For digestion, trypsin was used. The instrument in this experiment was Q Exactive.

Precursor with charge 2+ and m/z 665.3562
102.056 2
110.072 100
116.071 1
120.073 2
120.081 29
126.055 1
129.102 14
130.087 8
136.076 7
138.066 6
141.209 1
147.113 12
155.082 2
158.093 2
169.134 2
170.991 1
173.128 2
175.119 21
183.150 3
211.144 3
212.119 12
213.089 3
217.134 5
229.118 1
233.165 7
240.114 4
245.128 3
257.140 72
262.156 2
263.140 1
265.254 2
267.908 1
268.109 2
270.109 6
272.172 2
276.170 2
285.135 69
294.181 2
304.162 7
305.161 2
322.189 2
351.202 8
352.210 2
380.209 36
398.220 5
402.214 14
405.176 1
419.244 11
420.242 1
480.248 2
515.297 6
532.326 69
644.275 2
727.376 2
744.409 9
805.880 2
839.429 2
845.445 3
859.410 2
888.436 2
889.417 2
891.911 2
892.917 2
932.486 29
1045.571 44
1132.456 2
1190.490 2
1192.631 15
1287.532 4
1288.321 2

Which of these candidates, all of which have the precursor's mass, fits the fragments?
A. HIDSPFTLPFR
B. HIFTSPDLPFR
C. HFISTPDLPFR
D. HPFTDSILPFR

Which one? C, HFISTPDLPFR.

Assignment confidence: 0.90
Interpreted peaks:
- 175.12: y1
- 322.19: y2
- 419.24: y3
- 532.33: y4
- 744.41: y6
- 845.45: y7
- 932.49: y8
- 1045.57: y9
- 1192.63: y10
- 285.14: b2
- 398.22: b3
- 158.09: y1-NH3
- 305.16: y2-NH3
- 402.21: y3-NH3
- 515.30: y4-NH3
- 727.38: y6-NH3
- 380.21: b3-H2O
- 257.14: a2
- 183.15: int LP-CO
- 211.14: int LP
- 213.09: int PD
- 217.13: int PF-CO
- 229.12: int DL
- 245.13: int PF
- 110.07: imm(H)
- 120.08: imm(F)